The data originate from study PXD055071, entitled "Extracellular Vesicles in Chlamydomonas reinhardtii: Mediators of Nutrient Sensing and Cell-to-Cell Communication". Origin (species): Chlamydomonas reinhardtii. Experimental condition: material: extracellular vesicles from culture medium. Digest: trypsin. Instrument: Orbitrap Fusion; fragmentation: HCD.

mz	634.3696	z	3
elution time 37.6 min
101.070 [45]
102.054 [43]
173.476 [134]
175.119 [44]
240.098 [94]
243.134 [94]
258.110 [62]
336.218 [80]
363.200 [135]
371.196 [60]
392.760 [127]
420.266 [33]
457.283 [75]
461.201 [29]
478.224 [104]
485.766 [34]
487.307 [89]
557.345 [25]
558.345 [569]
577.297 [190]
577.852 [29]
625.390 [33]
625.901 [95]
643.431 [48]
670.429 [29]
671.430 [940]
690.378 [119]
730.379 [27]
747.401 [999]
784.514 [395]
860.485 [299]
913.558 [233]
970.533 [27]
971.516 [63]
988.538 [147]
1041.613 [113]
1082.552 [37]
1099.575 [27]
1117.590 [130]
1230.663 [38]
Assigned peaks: 747.401 = y7; 671.430 = b5; 558.345 = b4; 784.514 = b6; 860.485 = y8; 913.558 = b7; 577.297 = y5; 988.538 = y9; 363.200 = y3; 1117.590 = y10; 690.378 = y6; 1041.613 = b8; 478.224 = y4; 243.134 = int LE; 240.098 = int EQ-H2O; 487.307 = b3; 971.516 = y9-NH3; 258.110 = int EQ; 371.196 = int LEQ; 643.431 = a5; 101.070 = Q immonium; 175.119 = y1; 102.054 = E immonium; 1230.663 = y11; 485.766 = y9-H2O²⁺; 461.201 = y4-NH3; 730.379 = y7-NH3; 970.533 = y9-H2O; 1099.575 = y10-H2O
Candidate peptides:
  (tmt)-SAVAILEQLGLVDTSR, confident, 99%
Chemical formula: C80[13C]4H146N21[15N]O27
Bond coverage: 12 of 15
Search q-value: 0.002
Order not shown by the fragments: S1-V3, T14-S15